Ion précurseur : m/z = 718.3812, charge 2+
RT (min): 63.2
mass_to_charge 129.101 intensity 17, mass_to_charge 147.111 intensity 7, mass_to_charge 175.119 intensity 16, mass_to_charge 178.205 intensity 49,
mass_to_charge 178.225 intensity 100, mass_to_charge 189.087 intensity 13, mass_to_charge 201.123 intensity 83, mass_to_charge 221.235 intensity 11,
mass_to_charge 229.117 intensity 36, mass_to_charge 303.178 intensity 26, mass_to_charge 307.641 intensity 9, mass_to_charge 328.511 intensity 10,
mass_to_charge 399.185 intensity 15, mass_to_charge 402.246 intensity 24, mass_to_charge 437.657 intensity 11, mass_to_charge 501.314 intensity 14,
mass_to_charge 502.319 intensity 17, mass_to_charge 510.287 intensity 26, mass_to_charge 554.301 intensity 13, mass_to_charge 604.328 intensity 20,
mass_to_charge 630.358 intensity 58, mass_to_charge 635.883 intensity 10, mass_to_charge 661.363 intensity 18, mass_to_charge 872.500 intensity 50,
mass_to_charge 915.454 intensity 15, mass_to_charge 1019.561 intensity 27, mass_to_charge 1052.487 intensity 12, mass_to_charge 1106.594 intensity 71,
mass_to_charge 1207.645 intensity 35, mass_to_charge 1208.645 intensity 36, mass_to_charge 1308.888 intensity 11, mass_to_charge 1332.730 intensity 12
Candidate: DITSFK[GG]EVVQR [almost certain]
Mods: a diglycine remnant of ubiquitin on K6
Theoretical neutral mass: 1434.7467 Da
Precursor error: +0.8 ppm
Protein match: Tetratricopeptide repeat protein 27 (TTC27, Q6P3X3)
Measured neutral mass: 1434.748 Da
Assigned peaks: 201.123 (a2); 1106.594 (y8); 630.358 (y5); 872.500 (y6); 229.117 (b2); 1208.645 (y9 iso1); 1207.645 (y9); 1019.561 (y7); 510.287 (y7++); 303.178 (y2); 402.246 (y3); 604.328 (y9++); 175.119 (y1); 399.185 (b4-H2O); 501.314 (y4); 189.087 (int(TS))

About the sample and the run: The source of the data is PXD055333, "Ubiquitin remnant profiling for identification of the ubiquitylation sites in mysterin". The analysed material came from Homo sapiens. The sample: strain: HEK293T; material: cells; genotype: mysterin RING finger mutant (H4014N) overexpression; extract: K-ε-GG ubiquitin remnant peptide enrichment. Enzyme used for proteolysis: trypsin. Note that the data were acquired on Orbitrap Fusion Lumos with HCD fragmentation.